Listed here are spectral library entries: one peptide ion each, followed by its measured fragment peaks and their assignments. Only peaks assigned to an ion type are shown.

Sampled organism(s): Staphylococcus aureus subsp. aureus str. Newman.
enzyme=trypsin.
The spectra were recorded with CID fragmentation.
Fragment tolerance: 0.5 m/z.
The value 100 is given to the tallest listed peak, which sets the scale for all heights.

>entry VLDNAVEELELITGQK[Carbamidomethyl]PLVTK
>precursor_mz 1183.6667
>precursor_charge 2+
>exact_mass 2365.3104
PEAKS
[557.38]=49.3 "y5"
[558.46]=16.0 "y5 iso1"
[724.49]=6.4 "b7-NH3"
[742.61]=29.5 "y6"
[743.65]=9.6 "y6 iso1"
[853.55]=12.0 "b8-NH3"
[870.50]=15.3 "b8"
[871.52]=6.8 "b8 iso1"
[909.75]=6.9 "y8-H2O"
[927.68]=83.1 "y8"
[928.66]=50.4 "y8 iso1"
[966.61]=7.2 "b9-NH3"
[983.71]=12.1 "b9"
[1028.72]=100.0 "y9"
[1060.32]=10.0 "b19++"
[1094.64]=10.3 "b10-H2O"
[1095.70]=12.9 "b10-NH3"
[1110.71]=8.9 "b20++"
[1112.75]=15.0 "b10"
[1141.83]=50.5 "y10"
[1208.77]=13.7 "b11-NH3"
[1209.82]=6.1 "b11-NH3 iso1"
[1225.70]=34.6 "b11"
[1226.82]=28.0 "b11 iso1"
[1254.92]=45.9 "y11"
[1338.94]=18.1 "b12"
[1383.93]=28.7 "y12"
[1422.78]=9.5 "b13-NH3"
[1439.82]=8.6 "b13"
[1440.87]=7.9 "b13 iso1"
[1497.03]=18.6 "y13"
[1608.95]=7.2 "y14-NH3"
[1755.04]=9.6 "y15"
//
Conf.: 90%